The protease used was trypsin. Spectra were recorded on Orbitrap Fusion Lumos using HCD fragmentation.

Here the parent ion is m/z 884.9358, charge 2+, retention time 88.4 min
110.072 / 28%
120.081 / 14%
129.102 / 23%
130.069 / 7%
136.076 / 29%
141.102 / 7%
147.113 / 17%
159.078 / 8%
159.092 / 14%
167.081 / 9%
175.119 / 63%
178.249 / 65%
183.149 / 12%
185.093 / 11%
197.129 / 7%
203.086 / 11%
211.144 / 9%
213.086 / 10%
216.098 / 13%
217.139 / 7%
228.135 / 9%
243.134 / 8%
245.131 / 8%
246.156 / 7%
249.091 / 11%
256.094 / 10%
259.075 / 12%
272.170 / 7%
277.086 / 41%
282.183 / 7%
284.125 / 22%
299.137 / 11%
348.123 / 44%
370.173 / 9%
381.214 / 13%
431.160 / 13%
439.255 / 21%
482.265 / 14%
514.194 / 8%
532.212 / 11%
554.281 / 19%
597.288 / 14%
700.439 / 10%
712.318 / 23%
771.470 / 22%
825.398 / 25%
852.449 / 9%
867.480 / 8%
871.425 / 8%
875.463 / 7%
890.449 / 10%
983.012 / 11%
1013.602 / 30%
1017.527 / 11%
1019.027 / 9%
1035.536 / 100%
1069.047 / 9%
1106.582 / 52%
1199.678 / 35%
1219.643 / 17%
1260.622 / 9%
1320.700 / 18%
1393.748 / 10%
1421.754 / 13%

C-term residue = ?
Residue: lysine (K).

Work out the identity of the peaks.
y1 +K 147.113 | y3 +FS 381.214 | y4 +T 482.265 | y5 +D 597.288 | y6 +D 712.318 | y7 +L 825.398 | y9 +PI 1035.536 | y10 +A 1106.582 | y12 +TL 1320.700 | y13 +T 1421.754 | b2 +M[Oxidation]E 277.086 | b3 +A 348.123 | y1-H2O 129.102 | y9-H2O 1017.527 | b2-CH4SO 213.086 | b2-H2O 259.075 | b3-CH4SO 284.125 | b4-H2O 431.160 | b5-H2O 532.212 | a2 249.091 | int. PI-CO 183.149 | int. PI 211.144 | int. LAP 282.183 | int. PILD 439.255 | int. PILDD 554.281 | F immonium 120.081

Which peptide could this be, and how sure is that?
M[Oxidation]EATTLAPILDDTFSK, probability 99%

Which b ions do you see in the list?
b2 and b3.

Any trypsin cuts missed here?
Count: 0.